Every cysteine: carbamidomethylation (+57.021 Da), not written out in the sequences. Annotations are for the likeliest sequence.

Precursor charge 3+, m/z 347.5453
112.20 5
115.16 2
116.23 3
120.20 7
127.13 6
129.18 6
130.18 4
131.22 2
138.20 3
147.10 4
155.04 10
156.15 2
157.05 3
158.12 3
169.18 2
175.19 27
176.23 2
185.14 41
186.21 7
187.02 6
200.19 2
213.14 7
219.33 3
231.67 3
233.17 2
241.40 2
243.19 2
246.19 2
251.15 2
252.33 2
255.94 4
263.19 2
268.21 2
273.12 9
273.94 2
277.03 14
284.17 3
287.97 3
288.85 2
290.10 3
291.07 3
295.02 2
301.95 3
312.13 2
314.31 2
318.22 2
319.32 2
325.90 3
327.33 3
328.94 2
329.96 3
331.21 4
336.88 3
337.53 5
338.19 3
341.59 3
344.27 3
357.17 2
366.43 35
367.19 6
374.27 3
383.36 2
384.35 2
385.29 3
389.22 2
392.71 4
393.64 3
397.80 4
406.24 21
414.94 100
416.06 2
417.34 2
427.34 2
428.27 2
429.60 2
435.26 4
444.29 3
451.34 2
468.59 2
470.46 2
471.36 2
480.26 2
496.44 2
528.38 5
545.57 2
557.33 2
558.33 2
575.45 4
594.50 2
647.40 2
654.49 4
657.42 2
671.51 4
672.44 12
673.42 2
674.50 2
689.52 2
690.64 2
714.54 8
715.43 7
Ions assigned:
  175.19 y1 +R
  331.21 y2 +R
  444.29 y3 +L
  273.12 y4^2 +T
  366.43 y6^2 +GE
  414.94 y7^2 +P
  277.03 y7^3
  213.14 b2 +VI
  185.14 a2
Assignment: VIPGETLRR
How sure: almost certain
Runners-up: none close
Mods: none
Molecular formula: C45H81N15O13
Calculated monoisotopic mass: 1039.6138 Da
Mass error: +0.2 ppm
Explained intensity: 44%
Observed mass: 1039.614 Da

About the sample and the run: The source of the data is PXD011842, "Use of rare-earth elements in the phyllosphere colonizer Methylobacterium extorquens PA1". The biological source of the sample is Methylorubrum extorquens PA1. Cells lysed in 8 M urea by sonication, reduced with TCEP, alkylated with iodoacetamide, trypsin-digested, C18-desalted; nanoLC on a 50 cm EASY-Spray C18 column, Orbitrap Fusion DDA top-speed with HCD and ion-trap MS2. The sample: strain: PA1; material: bacterial cells. Proteolysis was carried out with trypsin. Instrument: Orbitrap Fusion, HCD. Fragments were measured at unit resolution, so match them within 0.5 m/z.